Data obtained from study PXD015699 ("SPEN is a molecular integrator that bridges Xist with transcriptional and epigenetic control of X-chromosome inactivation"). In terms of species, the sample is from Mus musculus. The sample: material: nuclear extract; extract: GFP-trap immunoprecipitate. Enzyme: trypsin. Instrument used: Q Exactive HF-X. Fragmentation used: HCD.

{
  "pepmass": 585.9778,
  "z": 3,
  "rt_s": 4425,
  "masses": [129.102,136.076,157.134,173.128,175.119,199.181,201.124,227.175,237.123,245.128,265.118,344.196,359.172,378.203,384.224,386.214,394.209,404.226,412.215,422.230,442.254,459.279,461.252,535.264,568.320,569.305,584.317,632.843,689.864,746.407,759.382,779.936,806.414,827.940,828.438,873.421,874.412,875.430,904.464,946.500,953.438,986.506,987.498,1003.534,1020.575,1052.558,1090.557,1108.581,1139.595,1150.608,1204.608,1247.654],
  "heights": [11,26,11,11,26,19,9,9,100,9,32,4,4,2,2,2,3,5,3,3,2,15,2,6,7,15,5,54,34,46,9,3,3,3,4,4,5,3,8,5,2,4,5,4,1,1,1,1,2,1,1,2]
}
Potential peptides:
* TYINPFVSFIDQRR	0.99
PTMs: none
Monoisotopic mass: 1754.9104 Da
Error: +0.7 ppm
Explained intensity: 70%
Cleavages seen: 9 of 13
Order taken from the database: F6-V7, S8-F9, I10-D11, Q12-R13
Peak identities: 175.119 is y_1 | 459.279 is y_3 | 344.196 is y_5++ | 461.252 is y_7++ | 584.317 is y_9++ | 632.843 is y_10++ | 689.864 is y_11++ | 746.407 is y_12++ | 827.940 is y_13++ | 265.118 is b_2 | 378.203 is b_3 | 442.254 is y_3-NH3 | 1003.534 is y_8-NH3 | 1150.608 is y_9-NH3 | 1247.654 is y_10-NH3 | 904.464 is b_8-H2O | 237.123 is a_2 | 245.128 is internal PF | 359.172 is internal NPF | 136.076 is imm Y | 828.438 is y_13++ isotope